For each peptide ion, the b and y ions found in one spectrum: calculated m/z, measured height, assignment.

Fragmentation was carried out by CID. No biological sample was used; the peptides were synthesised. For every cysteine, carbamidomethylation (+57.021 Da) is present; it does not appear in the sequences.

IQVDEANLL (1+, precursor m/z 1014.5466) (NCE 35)
883.452[100] (b8)
770.368[16] (b7)
656.325[12] (b6)
773.404[5] (y7)
585.288[4] (b5)
456.245[3] (b4)
674.336[3] (y6)
559.309[2] (y5)
430.266[1] (y4)
901.463[1] (y8)

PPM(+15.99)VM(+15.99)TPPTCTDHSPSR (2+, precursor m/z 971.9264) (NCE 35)
583.295[100] (y5)
1254.553[73] (y11)
1360.558[55] (b12)
923.400[27] (y16²⁺)
1355.601[27] (y12)
689.300[18] (b6)
588.252[9] (b5)
799.369[9] (y7)
874.874[9] (y15²⁺)

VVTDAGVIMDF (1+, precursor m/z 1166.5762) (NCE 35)
1001.497[100] (b10)
755.430[85] (b8)
886.470[60] (b9)
642.346[57] (b7)
543.277[16] (b6)
624.306[15] (y5)
968.439[15] (y9)
525.238[12] (y4)
681.328[8] (y6)
752.365[8] (y7)
415.219[3] (b4)
486.256[3] (b5)
867.392[3] (y8)
412.154[2] (y3)

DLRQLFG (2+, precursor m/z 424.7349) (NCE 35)
387.219[100] (b6²⁺)
626.362[51] (b5)
223.108[26] (y2)
620.352[9] (y5)
313.685[5] (b5²⁺)
385.219[4] (b3)
229.118[3] (b2)
513.278[3] (b4)
367.221[2] (y6²⁺)
464.250[2] (y4)
336.192[1] (y3)

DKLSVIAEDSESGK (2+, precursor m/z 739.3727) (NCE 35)
681.859[100] (y13²⁺)
935.432[97] (y9)
822.348[86] (y8)
1121.532[76] (y11)
617.812[42] (y12²⁺)
1234.616[34] (y12)
656.398[31] (b6)
357.213[28] (b3)
507.241[28] (y5)
543.314[27] (b5)
751.310[27] (y7)
622.268[25] (y6)
1034.500[25] (y10)
971.504[17] (b9)
727.435[16] (b7)
637.809[13] (b12²⁺)
856.477[13] (b8)
666.320[10] (b13²⁺)
444.245[9] (b4)
244.129[8] (b2)
1187.579[8] (b11)
291.166[7] (y3)
468.219[6] (y9²⁺)
594.293[6] (b11²⁺)
411.677[4] (y8²⁺)
529.772[4] (b10²⁺)
1274.611[4] (b12)
1331.633[4] (b13)
376.159[3] (y7²⁺)
420.209[3] (y4)
517.754[3] (y10²⁺)
561.270[3] (y11²⁺)
1058.536[3] (b10)

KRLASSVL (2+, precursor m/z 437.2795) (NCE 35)
371.732[100] (b7²⁺)
742.457[25] (b7)
285.203[14] (b2)
469.325[13] (b4)
556.357[9] (b5)
643.389[8] (b6)
405.234[7] (y4)
231.170[6] (y2)
322.198[6] (b6²⁺)
132.102[5] (y1)
589.356[5] (y6)
278.682[4] (b5²⁺)
398.287[3] (b3)
745.457[3] (y7)
373.232[2] (y7²⁺)

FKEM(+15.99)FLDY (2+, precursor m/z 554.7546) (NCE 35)
927.428[100] (b7)
812.401[90] (b6)
297.108[63] (y2)
464.218[47] (b7²⁺)
182.081[36] (y1)
699.317[17] (b5)
276.171[14] (b2)
833.339[14] (y6)
410.192[9] (y3)
405.213[5] (b3)
406.704[4] (b6²⁺)
276.628[3] (b4²⁺)
704.296[3] (y5)
961.434[3] (y7)
481.220[1] (y7²⁺)

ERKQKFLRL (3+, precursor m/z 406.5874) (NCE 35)
401.287[100] (y3)
548.355[14] (y4)
335.703[6] (b5²⁺)
543.830[4] (b8²⁺)
544.856[3] (y8²⁺)
414.246[2] (b3)
676.450[2] (y5)
288.203[1] (y2)
338.729[1] (y5²⁺)
466.806[1] (y7²⁺)
542.305[1] (b4)

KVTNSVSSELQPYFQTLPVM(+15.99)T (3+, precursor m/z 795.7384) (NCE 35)
961.997[100] (b17²⁺)
463.222[38] (y4)
587.309[25] (b11²⁺)
1212.597[20] (y10)
1173.611[19] (b11)
717.367[17] (b13²⁺)
1045.552[13] (b10)
1133.575[13] (b20²⁺)
905.455[11] (b16²⁺)
1060.057[11] (b19²⁺)
932.468[10] (b9)
677.354[9] (y6)
629.362[8] (b6)
854.931[8] (b15²⁺)
716.394[7] (b7)
523.280[6] (b10²⁺)
267.101[5] (y2)
530.293[5] (b5)
576.306[5] (y5)
635.836[4] (b12²⁺)
952.481[4] (y8)
1010.523[4] (b18²⁺)
805.412[3] (y7)
1115.544[3] (y9)
803.426[2] (b8)
1340.656[2] (y11)
329.218[1] (b3)
366.169[1] (y3)
402.217[1] (b8²⁺)
443.261[1] (b4)
466.738[1] (b9²⁺)

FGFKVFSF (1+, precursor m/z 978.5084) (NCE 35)
726.397[100] (b6)
813.429[98] (b7)
579.329[71] (b5)
480.261[31] (b4)
627.350[13] (y5)
774.419[10] (y6)
352.166[8] (b3)
831.440[7] (y7)
499.255[3] (y4)

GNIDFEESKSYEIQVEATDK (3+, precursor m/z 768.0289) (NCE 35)
749.375[100] (y13²⁺)
756.846[55] (b13²⁺)
662.336[38] (y6)
820.876[36] (b14²⁺)
1009.465[33] (y17²⁺)
635.783[31] (b11²⁺)
870.410[29] (b15²⁺)
790.394[26] (y7)
700.304[24] (b12²⁺)
563.267[21] (y5)
878.418[19] (y15²⁺)
951.952[19] (y16²⁺)
434.225[17] (y4)
705.859[14] (y12²⁺)
903.478[14] (y8)
1066.007[14] (y18²⁺)
676.294[12] (b6)
813.896[12] (y14²⁺)
452.243[10] (y8²⁺)
934.931[10] (b16²⁺)
970.450[10] (b17²⁺)
1020.463[10] (b9)
1032.521[10] (y9)
516.764[7] (y9²⁺)
547.251[7] (b5)
598.296[7] (y10²⁺)
641.812[7] (y11²⁺)
1078.487[7] (b19²⁺)
1107.495[7] (b10)
1399.601[7] (b12)
363.187[5] (y3)
395.701[5] (y7²⁺)
400.183[5] (b4)
805.336[5] (b7)
892.368[5] (b8)
1270.559[5] (b11)
510.735[2] (b9²⁺)
554.251[2] (b10²⁺)

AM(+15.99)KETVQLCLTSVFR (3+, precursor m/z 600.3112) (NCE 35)
539.257[100] (b9²⁺)
609.336[67] (y5)
722.420[51] (y6)
508.288[46] (y4)
882.450[37] (y7)
459.242[30] (b8²⁺)
562.300[29] (y9²⁺)
498.271[24] (y8²⁺)
646.323[24] (b11²⁺)
441.729[21] (y7²⁺)
804.392[21] (b7)
676.333[20] (b6)
421.256[17] (y3)
995.534[16] (y8)
322.187[15] (y2)
402.700[15] (b7²⁺)
577.265[15] (b5)
689.839[12] (b12²⁺)
790.927[12] (y13²⁺)
917.476[12] (b8)
739.373[11] (b13²⁺)
726.879[8] (y12²⁺)
812.907[7] (b14²⁺)
611.834[6] (y10²⁺)
662.358[6] (y11²⁺)
864.445[6] (y14²⁺)
476.217[5] (b4)
338.670[4] (b6²⁺)
1077.507[4] (b9)
211.132[3] (y3²⁺)
347.175[3] (b3)
219.080[2] (b2)
254.648[2] (y4²⁺)
175.119[1] (y1)
289.136[1] (b5²⁺)
305.171[1] (y5²⁺)
361.713[1] (y6²⁺)
1190.591[1] (b10)

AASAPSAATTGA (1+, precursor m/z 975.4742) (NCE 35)
675.331[100] (y8)
829.405[28] (b10)
746.368[26] (y9)
833.400[20] (y10)
627.310[19] (b8)
728.357[18] (b9)
886.427[15] (b11)
556.273[7] (b7)
485.235[3] (b6)
398.203[2] (b5)
491.246[2] (y6)

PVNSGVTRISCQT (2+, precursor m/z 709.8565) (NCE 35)
650.327[100] (b12²⁺)
924.526[51] (b9)
865.420[44] (y7)
1222.584[34] (y11)
1011.558[32] (b10)
811.442[22] (b8)
1021.510[19] (y9)
1171.589[18] (b11)
1108.542[17] (y10)
764.372[15] (y6)
964.488[12] (y8)
408.155[10] (y3)
495.187[10] (y4)
554.293[10] (b6)
608.271[10] (y5)
311.171[9] (b3)
586.298[8] (b11²⁺)
248.124[6] (y2)
398.203[6] (b4)
655.341[5] (b7)
611.796[4] (y11²⁺)
661.330[4] (y12²⁺)
455.225[3] (b5)
554.774[3] (y10²⁺)
511.258[2] (y9²⁺)
1321.653[2] (y12)
506.283[1] (b10²⁺)